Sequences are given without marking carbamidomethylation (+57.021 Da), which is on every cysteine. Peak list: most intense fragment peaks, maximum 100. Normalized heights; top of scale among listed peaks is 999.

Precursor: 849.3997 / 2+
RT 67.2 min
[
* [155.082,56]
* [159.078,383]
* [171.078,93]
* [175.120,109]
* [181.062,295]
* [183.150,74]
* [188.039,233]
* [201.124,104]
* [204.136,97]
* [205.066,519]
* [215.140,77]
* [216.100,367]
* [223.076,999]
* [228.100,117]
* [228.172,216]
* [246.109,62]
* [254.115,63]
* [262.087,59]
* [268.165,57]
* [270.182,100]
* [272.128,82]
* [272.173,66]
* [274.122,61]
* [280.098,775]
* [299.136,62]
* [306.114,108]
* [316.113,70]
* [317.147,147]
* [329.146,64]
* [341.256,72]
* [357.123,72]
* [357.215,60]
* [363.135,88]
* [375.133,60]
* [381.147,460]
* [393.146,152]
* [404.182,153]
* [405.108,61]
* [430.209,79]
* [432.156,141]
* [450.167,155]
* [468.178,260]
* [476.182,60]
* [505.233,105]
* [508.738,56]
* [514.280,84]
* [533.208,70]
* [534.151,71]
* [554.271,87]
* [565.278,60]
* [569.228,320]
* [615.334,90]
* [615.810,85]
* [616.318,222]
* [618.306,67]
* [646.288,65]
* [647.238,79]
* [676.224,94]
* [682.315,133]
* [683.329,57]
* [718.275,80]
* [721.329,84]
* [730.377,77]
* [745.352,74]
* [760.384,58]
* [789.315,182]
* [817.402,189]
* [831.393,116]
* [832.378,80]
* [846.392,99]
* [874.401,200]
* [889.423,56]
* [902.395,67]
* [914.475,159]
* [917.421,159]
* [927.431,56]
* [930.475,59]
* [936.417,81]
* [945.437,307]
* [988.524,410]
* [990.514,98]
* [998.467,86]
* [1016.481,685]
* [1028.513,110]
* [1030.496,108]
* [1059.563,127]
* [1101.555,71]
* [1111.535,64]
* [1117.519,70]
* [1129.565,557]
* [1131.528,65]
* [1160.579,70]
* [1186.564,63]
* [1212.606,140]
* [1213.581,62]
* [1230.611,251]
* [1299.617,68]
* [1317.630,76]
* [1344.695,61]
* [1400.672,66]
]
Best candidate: VKLCDEEAALTSTGM(ox)G
Probability correct: 90%
Elemental formula: C68H116N18O28S2
Theoretical neutral mass: 1696.7648 Da
Precursor mass error: +11.8 ppm
Bonds covered: 12 of 15
Cleavage: one end was not made by the enzyme
Order taken from the database: V1-K2, C4-D5, M15-G16
Peak annotations:
159.078 → y2-CH4SO
205.066 → y2-H2O
215.140 → int. LT
216.100 → y3-CH4SO
223.076 → y2
228.100 → int. STG-H2O
228.172 → b2
246.109 → int. STG
254.115 → int. EAA-H2O
262.087 → y3-H2O
272.128 → int. EAA
274.122 → int. LC
280.098 → y3
306.114 → int. TGM(ox)
317.147 → y4-CH4SO
341.256 → b3
357.215 → int. AALT
363.135 → y4-H2O
381.147 → y4
393.146 → int. STGM(ox)
404.182 → y5-CH4SO
405.108 → int. CDE
450.167 → y5-H2O
468.178 → y5
508.738 → b9++
534.151 → int. CDEE
565.278 → b10++
569.228 → y6
615.810 → b11++
616.318 → b5
682.315 → y7
745.352 → b6
760.384 → y9-CH4SO
874.401 → b7
927.431 → b8-H2O
945.437 → b8
998.467 → b9-H2O
1016.481 → b9
1129.565 → b10
1212.606 → b11-H2O
1213.581 → b11-NH3
1230.611 → b11
1299.617 → b12-H2O
1317.630 → b12
1400.672 → b13-H2O

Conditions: The analysed material came from Bombyx mori. Experimental condition: material: whole animal; time: egg, freshly laid (white); stage: egg. The digest was prepared with trypsin. MS/MS on Orbitrap Exploris 480, fragmentation by HCD.